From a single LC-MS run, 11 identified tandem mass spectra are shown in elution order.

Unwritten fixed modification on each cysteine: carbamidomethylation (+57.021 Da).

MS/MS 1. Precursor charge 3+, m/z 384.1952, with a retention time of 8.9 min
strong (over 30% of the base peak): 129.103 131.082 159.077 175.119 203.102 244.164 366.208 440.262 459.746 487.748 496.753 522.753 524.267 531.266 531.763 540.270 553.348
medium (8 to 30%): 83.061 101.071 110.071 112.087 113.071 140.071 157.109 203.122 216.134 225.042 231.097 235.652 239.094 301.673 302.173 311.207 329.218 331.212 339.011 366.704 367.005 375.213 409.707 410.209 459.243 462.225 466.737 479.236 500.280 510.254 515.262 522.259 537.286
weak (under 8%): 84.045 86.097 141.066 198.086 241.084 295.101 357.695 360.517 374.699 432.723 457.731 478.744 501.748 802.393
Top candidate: ASGADFDRRR (99%)
PTMs: none; Error: -0.1 ppm; Measured neutral mass: 1149.564 Da
Annotated peaks:
y1+ 175.119
y8-H2O++ 487.748
y9-NH3++ 531.763
y9-H2O++ 531.266
a2+ 131.082
y3++ 244.164
y5-H2O++ 366.208
b2+ 159.077
y8++ 496.753
y9++ 540.270
y7-H2O++ 459.243
y1-H2O+ 157.109
y5++ 375.213
R-NH3 immonium 112.087
y3-NH3++ 235.652
y4++ 301.673
b2-H2O+ 141.066
b3-H2O+ 198.086
y6++ 432.723
y9+++ 360.517

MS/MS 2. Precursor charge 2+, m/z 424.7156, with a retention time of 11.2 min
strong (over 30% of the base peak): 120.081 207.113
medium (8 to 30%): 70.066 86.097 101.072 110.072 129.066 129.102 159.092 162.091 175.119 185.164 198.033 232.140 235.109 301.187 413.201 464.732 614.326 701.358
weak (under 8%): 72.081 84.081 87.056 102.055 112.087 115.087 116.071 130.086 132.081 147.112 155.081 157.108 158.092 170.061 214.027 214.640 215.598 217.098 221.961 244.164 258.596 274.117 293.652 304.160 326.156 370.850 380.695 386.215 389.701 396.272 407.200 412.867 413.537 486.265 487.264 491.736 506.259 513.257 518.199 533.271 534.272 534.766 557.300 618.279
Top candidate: FSGAGQGPK (99%)
PTMs: none; Error: -2.6 ppm; Measured neutral mass: 847.417 Da
Annotated peaks:
F immonium 120.081
a2+ 207.113
y7+ 614.326
P immonium 70.066
Q immonium 101.072
y8+ 701.358
y1-H2O+ 129.102
internal GA 129.066
y3+ 301.187
b2+ 235.109
y5+ 486.265
y2+ 244.164
K-NH3 immonium 84.081
y6+ 557.300
y1+ 147.112
b3-H2O+ 274.117
y1-NH3+ 130.086
internal GP 155.081
b2-H2O+ 217.098

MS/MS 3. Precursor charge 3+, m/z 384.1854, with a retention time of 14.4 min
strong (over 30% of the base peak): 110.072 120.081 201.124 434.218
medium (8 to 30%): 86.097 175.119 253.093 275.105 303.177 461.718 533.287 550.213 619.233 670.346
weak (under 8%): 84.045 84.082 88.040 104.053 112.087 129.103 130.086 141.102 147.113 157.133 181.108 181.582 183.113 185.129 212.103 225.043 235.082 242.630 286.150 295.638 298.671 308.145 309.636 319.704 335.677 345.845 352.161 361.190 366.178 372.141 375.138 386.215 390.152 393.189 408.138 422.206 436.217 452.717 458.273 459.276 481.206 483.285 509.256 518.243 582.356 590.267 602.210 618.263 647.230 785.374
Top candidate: DLHDHVMQR (99%)
PTMs: none; Error: -0.5 ppm; Measured neutral mass: 1149.534 Da
Annotated peaks:
a2+ 201.124
H immonium 110.072
y3+ 434.218
internal HD 253.093
y1+ 175.119
L/I immonium 86.097
y7++ 461.718
y4+ 533.287
y5+ 670.346
y2+ 303.177
y6+ 785.374
y6++ 393.189
b5+ 618.263
a1+ 88.040
a5+ 590.267
b3+ 366.178
b4+ 481.206
M immonium 104.053
y5++ 335.677
y2-NH3+ 286.150
y7-H2O++ 452.717
b5++ 309.636
R-NH3 immonium 112.087
Q-NH3 immonium 84.045
y8-H2O++ 509.256
y8+++ 345.845
internal HDH 390.152
internal DHV 352.161

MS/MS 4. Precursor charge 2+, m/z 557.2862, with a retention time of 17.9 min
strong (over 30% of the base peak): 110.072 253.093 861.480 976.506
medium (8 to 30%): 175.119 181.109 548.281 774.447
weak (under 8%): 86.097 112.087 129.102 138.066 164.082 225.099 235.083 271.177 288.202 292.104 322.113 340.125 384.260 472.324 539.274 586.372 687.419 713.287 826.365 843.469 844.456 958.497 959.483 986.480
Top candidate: HDSSTNALIR (99%)
PTMs: none; Error: +0.4 ppm; Measured neutral mass: 1112.558 Da
Annotated peaks:
H immonium 110.072
b2+ 253.093
y9+ 976.506
y8+ 861.480
y1+ 175.119
p-H2O++ 548.281
y7+ 774.447
b2-H2O+ 235.083
y8-H2O+ 843.469
y6+ 687.419
L/I immonium 86.097
b3+ 340.125
b8+ 826.365
y9-H2O+ 958.497
b7+ 713.287
y5+ 586.372
a2+ 225.099
y4+ 472.324
y8-NH3+ 844.456
y2-NH3+ 271.177
y2+ 288.202
y9-NH3+ 959.483
y3-NH3+ 384.260
b3-H2O+ 322.113
R-NH3 immonium 112.087

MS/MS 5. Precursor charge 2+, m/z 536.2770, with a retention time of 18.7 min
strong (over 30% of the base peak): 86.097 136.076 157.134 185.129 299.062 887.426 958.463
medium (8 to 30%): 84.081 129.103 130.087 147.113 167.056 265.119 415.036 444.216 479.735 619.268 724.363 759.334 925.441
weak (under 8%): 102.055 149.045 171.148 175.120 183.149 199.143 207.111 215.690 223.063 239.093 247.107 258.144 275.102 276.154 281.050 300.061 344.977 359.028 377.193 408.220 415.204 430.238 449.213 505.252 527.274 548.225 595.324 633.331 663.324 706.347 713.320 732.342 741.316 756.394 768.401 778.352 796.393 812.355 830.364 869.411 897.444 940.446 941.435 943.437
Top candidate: LAYERYEK (99%)
PTMs: none; Error: -0.2 ppm; Measured neutral mass: 1070.539 Da
Annotated peaks:
L/I immonium 86.097
a2+ 157.134
y6+ 887.426
y7+ 958.463
b2+ 185.129
Y immonium 136.076
y7++ 479.735
y6++ 444.216
y1+ 147.113
y5+ 724.363
y1-NH3+ 130.087
y1-H2O+ 129.103
b7+ 925.441
K-NH3 immonium 84.081
y4+ 595.324
a7+ 897.444
y6-H2O+ 869.411
y7-NH3+ 941.435
y5-H2O+ 706.347
b5+ 633.331
internal YER 449.213
y7-H2O+ 940.446
y2+ 276.154
E immonium 102.055
b6+ 796.393
p-H2O++ 527.274
y2-H2O+ 258.144
a6+ 768.401

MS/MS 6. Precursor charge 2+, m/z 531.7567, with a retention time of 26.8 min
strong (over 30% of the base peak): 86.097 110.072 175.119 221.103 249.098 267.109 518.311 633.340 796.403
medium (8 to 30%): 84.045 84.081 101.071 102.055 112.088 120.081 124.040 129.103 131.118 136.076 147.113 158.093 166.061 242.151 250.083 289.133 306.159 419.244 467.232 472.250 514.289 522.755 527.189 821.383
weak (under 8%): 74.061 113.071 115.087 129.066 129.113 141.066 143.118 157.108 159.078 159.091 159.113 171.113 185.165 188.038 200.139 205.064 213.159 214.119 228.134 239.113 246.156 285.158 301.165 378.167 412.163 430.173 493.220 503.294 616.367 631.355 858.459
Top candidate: EHYDVIMR (99%)
PTMs: none; Error: +2.3 ppm; Measured neutral mass: 1061.499 Da
Annotated peaks:
y1+ 175.119
y6+ 796.403
b2-H2O+ 249.098
L/I immonium 86.097
y5+ 633.340
b2+ 267.109
H immonium 110.072
y4+ 518.311
y7++ 467.232
y3+ 419.244
R-NH3 immonium 112.088
y1-NH3+ 158.093
a1+ 102.055
y2+ 306.159
y2-NH3+ 289.133
p-H2O++ 522.755
Y immonium 136.076
E-H2O immonium 84.045
b4-H2O+ 527.189
a2+ 239.113
y1-H2O+ 157.108
b3+ 430.173
internal YDV 378.167
internal VI 213.159
internal VI-CO 185.165
b3-H2O+ 412.163
R immonium 129.113

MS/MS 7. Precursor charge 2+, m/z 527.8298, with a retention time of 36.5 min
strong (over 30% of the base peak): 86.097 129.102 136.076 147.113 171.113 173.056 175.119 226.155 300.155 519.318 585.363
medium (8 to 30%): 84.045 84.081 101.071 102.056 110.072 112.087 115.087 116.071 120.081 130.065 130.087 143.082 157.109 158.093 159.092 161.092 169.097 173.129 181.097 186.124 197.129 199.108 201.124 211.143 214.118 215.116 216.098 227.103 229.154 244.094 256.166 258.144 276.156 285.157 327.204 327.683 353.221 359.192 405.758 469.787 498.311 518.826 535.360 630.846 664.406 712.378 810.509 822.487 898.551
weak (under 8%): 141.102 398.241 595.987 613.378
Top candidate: RPIFVPIGR (90%)
PTMs: none; Error: +0.3 ppm; Measured neutral mass: 1053.645 Da
Annotated peaks:
L/I immonium 86.097
y1+ 175.119
p-NH3++ 519.318
y1-H2O+ 157.109
R-NH3 immonium 112.087
y8+ 898.551
y1-NH3+ 158.093
p-H2O++ 518.826
F immonium 120.081
y2-NH3+ 215.116
b5+ 613.378
Likely also present: AALAAAPEPTAA, charge 2, m/z 527.28; its peaks: b2+ 143.082, y2+ 161.092, b3+ 256.166, b4+ 327.204, y4+ 359.192, b5+ 398.241

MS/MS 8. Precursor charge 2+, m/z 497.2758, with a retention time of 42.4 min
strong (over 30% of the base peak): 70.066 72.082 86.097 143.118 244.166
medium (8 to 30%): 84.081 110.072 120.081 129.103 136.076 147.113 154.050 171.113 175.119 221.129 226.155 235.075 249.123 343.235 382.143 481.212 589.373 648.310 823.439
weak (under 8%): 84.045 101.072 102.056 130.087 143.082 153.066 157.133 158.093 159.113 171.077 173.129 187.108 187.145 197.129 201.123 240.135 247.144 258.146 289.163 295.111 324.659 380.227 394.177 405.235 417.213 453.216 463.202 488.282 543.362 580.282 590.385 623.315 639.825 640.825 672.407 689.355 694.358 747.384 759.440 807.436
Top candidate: GLSM[Oxidation]FVVPK (99%)
PTMs: oxidation on M4; Error: +0.6 ppm; Measured neutral mass: 992.537 Da
Annotated peaks:
a2+ 143.118
y2+ 244.166
L/I immonium 86.097
P immonium 70.066
V immonium 72.082
b2+ 171.113
y1-H2O+ 129.103
y1+ 147.113
y3+ 343.235
internal SM[Oxidation]FV 481.212
y5+ 589.373
internal SM[Oxidation] 235.075
F immonium 120.081
y2-H2O+ 226.155
internal SM[Oxidation]F 382.143
K-NH3 immonium 84.081
y7+ 823.439
y7-CH4SO+ 759.440
y6-CH4SO+ 672.407
internal LS-CO 173.129
internal M[Oxidation]FV 394.177
y1-NH3+ 130.087
internal LS 201.123
b3+ 258.146
b3-H2O+ 240.135
internal VP 197.129
internal M[Oxidation]F 295.111
internal FV 247.144

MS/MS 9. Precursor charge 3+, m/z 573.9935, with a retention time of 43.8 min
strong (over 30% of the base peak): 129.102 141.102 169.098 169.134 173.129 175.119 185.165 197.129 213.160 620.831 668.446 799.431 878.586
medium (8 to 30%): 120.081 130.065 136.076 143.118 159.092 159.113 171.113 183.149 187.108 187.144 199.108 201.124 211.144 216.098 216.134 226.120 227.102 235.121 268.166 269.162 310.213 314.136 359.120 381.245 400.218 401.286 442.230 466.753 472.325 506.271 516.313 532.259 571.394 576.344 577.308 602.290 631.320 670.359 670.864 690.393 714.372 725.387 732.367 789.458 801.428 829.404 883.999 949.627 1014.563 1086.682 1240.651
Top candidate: APVLVPESKPADDLLR (99%)
PTMs: none; Error: +1.2 ppm; Measured neutral mass: 1718.959 Da
Annotated peaks:
y7+ 799.431
y11++ 620.831
y1+ 175.119
b2+ 169.098
a2+ 141.102
internal PVL 310.213
b3+ 268.166
y11+ 1240.651
internal PESK 442.230
y7++ 400.218
internal PES 314.136
y9+ 1014.563
b4+ 381.245
y12++ M+1 670.864
y4+ 516.313
y3+ 401.286
y12++ 670.359

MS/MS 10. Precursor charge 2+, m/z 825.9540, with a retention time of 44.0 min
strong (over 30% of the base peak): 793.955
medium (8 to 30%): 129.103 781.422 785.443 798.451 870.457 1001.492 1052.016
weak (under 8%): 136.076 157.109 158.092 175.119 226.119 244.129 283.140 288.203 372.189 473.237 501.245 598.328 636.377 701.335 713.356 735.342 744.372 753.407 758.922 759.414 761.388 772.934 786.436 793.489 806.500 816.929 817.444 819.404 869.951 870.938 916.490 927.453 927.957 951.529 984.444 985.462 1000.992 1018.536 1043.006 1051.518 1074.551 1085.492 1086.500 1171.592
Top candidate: RGLPLEDVAPPAM[Oxidation]LR (90%)
PTMs: oxidation on M13; Error: +0.7 ppm; Measured neutral mass: 1649.893 Da
Annotated peaks:
p-CH4SO++ 793.955
b7+ 781.422
y1+ 175.119
b9+ 951.529
p-NH3++ 817.444
y1-NH3+ 158.092
y2+ 288.203
y1-H2O+ 157.109

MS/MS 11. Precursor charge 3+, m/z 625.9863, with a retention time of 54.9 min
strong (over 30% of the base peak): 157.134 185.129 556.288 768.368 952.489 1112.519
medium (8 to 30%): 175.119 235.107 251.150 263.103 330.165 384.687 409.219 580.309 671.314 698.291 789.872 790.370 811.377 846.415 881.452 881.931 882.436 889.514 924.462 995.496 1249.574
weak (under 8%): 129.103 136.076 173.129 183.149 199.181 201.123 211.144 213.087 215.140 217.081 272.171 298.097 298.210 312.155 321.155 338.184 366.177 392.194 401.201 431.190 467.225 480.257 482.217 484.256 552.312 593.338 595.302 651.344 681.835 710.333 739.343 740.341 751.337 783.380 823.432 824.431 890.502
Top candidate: LALTDLHCALPDFAYR (99%)
PTMs: only the fixed ones; Error: +1.2 ppm; Measured neutral mass: 1874.937 Da
Annotated peaks:
y6+ 768.368
a2+ 157.134
y4+ 556.288
y9+ 1112.519
b2+ 185.129
y8+ 952.489
y15++ M+1 882.436
y1+ 175.119
y7+ 881.452
y5+ 671.314
y14++ 846.415
y6++ 384.687
b9+ 995.496
internal AY 235.107
y10+ 1249.574
y15++ 881.931
b8+ 924.462
internal DF 263.103
internal LH 251.150
y13++ M+1 790.370
y13++ 789.872
internal LTD 330.165
y3+ 409.219
internal PD 213.087
y11++ 681.835
internal TDLH 467.225
internal HC 298.097
internal LHCA 482.217
Y immonium 136.076
y2+ 338.184
y6-NH3+ 751.337
internal LP-CO 183.149
internal LTD-H2O 312.155
internal LT 215.140
y2-NH3+ 321.155
internal DLH 366.177
y3-NH3+ 392.194
b3+ 298.210
internal ALTD 401.201
internal PDFA 431.190
internal TD 217.081
y12++ 739.343
internal LP 211.144

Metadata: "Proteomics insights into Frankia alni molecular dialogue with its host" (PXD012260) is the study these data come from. Derived from Frankia alni ACN14a. The sample: strain: ACN14a. The proteins underwent trypsin digestion. Spectra were acquired on Q Exactive.